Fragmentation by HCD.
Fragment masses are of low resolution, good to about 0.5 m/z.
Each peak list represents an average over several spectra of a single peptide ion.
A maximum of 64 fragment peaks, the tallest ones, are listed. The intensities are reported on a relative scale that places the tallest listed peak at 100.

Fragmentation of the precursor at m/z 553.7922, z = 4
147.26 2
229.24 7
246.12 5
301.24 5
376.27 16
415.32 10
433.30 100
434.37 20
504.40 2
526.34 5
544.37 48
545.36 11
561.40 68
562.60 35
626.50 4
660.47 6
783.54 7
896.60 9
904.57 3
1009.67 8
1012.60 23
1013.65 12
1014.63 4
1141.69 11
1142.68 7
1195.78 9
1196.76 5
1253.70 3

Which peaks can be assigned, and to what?
y4+ 376.27; y5+ 433.30; y6+ 561.40; y7+ 660.47; y9+ 904.57; b7+ 783.54; b8+ 896.60; b9+ 1009.67; b11+ 1195.78; y5-H2O+ 415.32; y19-H2O++ 1012.60; y6-NH3+ or y11++ 544.37; y5+ isotope 434.37; b11+ isotope 1196.76

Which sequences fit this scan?
GILQPHHILDALDEVQGSGGR
Estimated confidence: almost certain

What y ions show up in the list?
y4, y5, y6, y7 and y9.